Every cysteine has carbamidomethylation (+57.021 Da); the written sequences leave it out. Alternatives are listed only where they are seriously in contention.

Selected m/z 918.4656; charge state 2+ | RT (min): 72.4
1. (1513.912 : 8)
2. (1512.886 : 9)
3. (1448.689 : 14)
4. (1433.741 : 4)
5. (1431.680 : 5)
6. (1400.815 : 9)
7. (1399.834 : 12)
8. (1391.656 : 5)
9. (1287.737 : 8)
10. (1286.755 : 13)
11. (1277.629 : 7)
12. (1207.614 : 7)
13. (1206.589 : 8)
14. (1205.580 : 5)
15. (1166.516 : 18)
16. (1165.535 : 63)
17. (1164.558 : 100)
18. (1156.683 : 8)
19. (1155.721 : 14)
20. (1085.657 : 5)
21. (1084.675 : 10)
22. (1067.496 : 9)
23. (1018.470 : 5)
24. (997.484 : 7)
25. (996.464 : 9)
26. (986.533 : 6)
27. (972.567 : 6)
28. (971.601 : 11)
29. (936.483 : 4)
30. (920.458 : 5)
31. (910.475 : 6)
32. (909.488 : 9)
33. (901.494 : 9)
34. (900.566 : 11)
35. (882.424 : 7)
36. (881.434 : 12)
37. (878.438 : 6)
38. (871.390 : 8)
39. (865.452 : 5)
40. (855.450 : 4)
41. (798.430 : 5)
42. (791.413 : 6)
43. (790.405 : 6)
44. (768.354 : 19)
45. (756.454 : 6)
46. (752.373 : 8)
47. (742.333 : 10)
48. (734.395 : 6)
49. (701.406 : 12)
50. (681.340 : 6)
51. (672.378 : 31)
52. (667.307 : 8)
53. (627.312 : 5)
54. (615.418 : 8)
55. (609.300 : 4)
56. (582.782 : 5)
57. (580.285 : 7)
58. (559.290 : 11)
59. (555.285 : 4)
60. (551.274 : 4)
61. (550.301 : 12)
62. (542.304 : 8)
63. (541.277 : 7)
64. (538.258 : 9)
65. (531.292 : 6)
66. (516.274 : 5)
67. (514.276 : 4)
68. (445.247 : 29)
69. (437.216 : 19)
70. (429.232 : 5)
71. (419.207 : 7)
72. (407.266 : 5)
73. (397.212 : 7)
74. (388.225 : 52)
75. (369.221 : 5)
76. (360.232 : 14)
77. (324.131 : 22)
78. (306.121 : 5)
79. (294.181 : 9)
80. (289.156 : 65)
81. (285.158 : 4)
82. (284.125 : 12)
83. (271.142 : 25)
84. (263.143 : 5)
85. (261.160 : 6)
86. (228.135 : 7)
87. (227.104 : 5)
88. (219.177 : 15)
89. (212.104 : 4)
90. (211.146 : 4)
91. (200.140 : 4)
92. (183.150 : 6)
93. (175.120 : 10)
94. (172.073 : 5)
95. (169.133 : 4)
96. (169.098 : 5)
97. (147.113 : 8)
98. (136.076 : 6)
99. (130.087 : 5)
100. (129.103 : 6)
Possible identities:
1. [+27.9949]-LFVGNLPADITEDEFK, probability 0.85
Modifications: formylation on the N-terminus
Formula: C84H126N18O28
Error: +9.7 ppm
Matched intensity: 48%
Cleavages seen: 12 of 15
From protein: Splicing factor, proline- and glutamine-rich (SFPQ, P23246)
Location: 299-314
Taxon: Homo sapiens
Annotation:
y(1)-H2O+: 129.103
y(1)-NH3+: 130.087
y(1)+: 147.113
internal PA: 169.098
internal GN: 172.073
internal LP-CO: 183.150
internal NL-CO: 200.140
internal LP: 211.146
internal NL: 228.135
a(2)+: 261.160
b(2)-H2O+: 271.142
internal PAD: 284.125
internal GNL: 285.158
b(2)+: 289.156
y(2)+: 294.181
a(3)+: 360.232
b(3)+: 388.225
internal LPAD: 397.212
b(4)+: 445.247
a(5)+: 531.292
y(4)+: 538.258
b(5)-H2O+: 541.277
b(5)+: 559.290
y(10)++: 582.782
b(6)+: 672.378
y(6)+: 768.354
y(7)+: 881.434
y(8)+: 996.464
y(9)+: 1067.496
y(10)+: 1164.558
y(11)+: 1277.629
y(12)+: 1391.656
y(13)-NH3+: 1431.680
y(13)+: 1448.689

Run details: In terms of species, the sample is from Homo sapiens. Sample details: material: kidney biopsy, formalin-fixed paraffin-embedded; clinical group: focal segmental glomerulosclerosis (children). Digestion enzyme: trypsin. Measured on Q Exactive HF (HCD).